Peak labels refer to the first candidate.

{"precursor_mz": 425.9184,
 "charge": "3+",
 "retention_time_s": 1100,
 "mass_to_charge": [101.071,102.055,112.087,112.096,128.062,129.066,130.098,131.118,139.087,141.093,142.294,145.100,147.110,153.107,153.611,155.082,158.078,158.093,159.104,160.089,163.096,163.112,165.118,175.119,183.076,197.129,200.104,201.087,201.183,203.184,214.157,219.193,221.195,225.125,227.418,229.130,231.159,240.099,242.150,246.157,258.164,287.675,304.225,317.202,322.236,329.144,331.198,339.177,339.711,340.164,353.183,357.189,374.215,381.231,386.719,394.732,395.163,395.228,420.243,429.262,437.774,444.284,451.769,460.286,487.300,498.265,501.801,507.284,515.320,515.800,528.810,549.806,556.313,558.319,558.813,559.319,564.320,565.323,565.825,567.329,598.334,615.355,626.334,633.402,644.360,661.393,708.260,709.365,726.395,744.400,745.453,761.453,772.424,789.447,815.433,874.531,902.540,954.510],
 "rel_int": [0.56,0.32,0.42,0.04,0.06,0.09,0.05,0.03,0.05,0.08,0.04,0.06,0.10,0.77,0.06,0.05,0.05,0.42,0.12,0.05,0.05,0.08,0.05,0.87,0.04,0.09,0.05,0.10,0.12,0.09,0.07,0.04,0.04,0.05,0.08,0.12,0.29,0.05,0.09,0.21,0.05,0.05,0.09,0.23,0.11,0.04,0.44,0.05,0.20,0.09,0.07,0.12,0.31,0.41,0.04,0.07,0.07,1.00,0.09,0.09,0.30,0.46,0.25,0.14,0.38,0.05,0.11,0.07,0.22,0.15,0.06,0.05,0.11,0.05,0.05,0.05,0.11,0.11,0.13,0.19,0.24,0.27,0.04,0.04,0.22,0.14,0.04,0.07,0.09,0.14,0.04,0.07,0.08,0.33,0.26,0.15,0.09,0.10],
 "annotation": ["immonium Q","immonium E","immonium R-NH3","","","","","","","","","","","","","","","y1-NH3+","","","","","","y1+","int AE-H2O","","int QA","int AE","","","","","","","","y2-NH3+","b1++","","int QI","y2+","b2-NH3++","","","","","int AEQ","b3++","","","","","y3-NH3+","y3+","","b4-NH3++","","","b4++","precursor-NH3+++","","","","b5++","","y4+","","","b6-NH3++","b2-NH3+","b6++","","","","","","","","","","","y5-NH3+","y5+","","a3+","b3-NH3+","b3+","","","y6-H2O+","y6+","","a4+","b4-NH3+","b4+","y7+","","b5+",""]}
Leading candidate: [iTRAQ8plex]-RAEQIQAR - 99%
Modified residues: an iTRAQ 8-plex tag on the N-terminus; Chemical formula: C46[13C]7H94N19[15N]O16; Precursor mass error: -2.2 ppm; Observed mass: 1274.733 Da; Stretches of unproven order: none

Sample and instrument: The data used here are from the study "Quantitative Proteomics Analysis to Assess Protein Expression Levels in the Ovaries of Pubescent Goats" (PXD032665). The sample was sourced from Capra hircus. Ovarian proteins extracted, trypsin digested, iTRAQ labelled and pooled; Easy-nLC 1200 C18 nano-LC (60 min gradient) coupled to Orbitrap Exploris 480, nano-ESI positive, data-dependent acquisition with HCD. Recorded for this sample: strain: Anhui white goat; material: ovary; itraq mix: prepubertal and pubertal ovaries. Proteolysis was carried out with trypsin.